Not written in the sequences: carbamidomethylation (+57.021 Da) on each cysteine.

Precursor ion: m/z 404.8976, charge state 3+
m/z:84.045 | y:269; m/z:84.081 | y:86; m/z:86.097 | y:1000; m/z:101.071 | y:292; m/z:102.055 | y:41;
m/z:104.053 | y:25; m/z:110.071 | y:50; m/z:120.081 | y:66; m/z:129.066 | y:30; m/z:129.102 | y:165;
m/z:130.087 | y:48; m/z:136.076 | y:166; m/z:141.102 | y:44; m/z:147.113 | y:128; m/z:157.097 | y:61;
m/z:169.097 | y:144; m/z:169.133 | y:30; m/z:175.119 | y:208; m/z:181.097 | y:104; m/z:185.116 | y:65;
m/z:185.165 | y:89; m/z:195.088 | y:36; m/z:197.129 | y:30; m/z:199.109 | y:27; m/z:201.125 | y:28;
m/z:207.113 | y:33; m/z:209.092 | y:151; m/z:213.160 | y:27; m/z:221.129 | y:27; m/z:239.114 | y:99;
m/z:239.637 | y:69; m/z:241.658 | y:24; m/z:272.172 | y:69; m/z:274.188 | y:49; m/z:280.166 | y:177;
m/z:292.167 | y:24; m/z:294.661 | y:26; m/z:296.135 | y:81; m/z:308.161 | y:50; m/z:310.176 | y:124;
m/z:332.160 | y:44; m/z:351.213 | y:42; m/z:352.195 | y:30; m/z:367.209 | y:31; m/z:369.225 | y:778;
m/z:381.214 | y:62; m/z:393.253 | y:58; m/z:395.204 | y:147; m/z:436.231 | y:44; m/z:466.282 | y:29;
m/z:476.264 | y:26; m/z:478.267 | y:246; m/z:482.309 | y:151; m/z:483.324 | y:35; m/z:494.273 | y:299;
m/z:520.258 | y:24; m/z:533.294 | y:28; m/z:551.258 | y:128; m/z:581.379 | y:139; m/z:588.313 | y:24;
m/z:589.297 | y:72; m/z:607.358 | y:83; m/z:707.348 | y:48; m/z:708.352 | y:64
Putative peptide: THGVVIQPAYK
Certainty: 99%
PTMs: none
Chemical formula: C56H89N15O15
Share of listed intensity explained: 52%
Bonds covered: 9 of 10
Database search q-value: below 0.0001
Protein: OX-2 membrane glycoprotein (Cd200, O54901)
Residues: 81-91
Organism: Mus musculus
Order taken from the database: T1-H2
Ion assignments: 147.113 (y1), 310.176 (y2), 381.214 (y3), 478.267 (y4), 239.637 (y4^2), 239.114 (b2), 296.135 (b3), 395.204 (b4), 494.273 (b5), 607.358 (b6), 129.102 (y1-18), 130.087 (y1-17), 292.167 (y2-18), 589.297 (y5-17), 476.264 (b5-18), 367.209 (a4), 332.160 (int PAY), 84.045 (immonium Q-17), 84.081 (immonium K-17), 86.097 (immonium L/I), 101.071 (immonium Q), 110.071 (immonium H), 136.076 (immonium Y)

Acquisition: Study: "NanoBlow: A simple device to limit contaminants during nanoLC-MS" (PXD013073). Species: Mus musculus. Experimental condition: material: brain tryptic digest; dose: 100 ng peptide injected. Enzyme used for proteolysis: trypsin. MS/MS on Q Exactive, fragmentation by HCD.